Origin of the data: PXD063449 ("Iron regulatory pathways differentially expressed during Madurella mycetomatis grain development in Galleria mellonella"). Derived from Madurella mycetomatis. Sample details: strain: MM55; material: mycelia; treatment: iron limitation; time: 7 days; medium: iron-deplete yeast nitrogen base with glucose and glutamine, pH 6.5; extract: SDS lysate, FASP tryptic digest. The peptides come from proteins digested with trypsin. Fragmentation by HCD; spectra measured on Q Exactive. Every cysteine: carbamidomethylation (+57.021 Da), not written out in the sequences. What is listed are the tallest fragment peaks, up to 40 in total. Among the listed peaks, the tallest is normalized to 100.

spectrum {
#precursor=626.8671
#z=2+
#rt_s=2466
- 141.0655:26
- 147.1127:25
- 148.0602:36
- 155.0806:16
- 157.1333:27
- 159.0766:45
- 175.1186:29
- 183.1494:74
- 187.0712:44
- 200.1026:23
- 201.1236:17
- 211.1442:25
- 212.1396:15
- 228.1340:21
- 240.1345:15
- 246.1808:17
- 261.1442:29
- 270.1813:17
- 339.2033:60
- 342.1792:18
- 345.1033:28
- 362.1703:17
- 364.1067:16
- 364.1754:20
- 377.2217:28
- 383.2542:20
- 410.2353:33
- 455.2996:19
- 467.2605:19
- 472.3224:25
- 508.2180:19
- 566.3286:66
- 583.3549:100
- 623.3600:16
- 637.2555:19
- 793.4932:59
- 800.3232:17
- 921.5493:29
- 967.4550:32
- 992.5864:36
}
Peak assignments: 148.0602 [y1] | 261.1442 [y2] | 339.2033 [b3-NH3] | 342.1792 [internal NVQ] | 455.2996 [b4] | 467.2605 [internal QPIQ] | 566.3286 [b5-NH3] | 583.3549 [b5] | 793.4932 [b7] | 921.5493 [b8] | 992.5864 [b9]
Best candidate: KLNVQPIQAIE
Reliability: 0.99
Alternative assignments: none
PTMs: none
Chemical formula: C56H97N15O17
Calculated mass: 1251.7187 Da
Precursor mass error: +0.8 ppm
Cleavages seen: 6 of 10
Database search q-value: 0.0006
Protein match: Nascent polypeptide-associated complex subunit beta (MMYC01_203961, A0A175W7H7)
Location: 48-58
Species: Madurella mycetomatis
Neutral mass: 1251.720 Da
Termini: one end was not made by the enzyme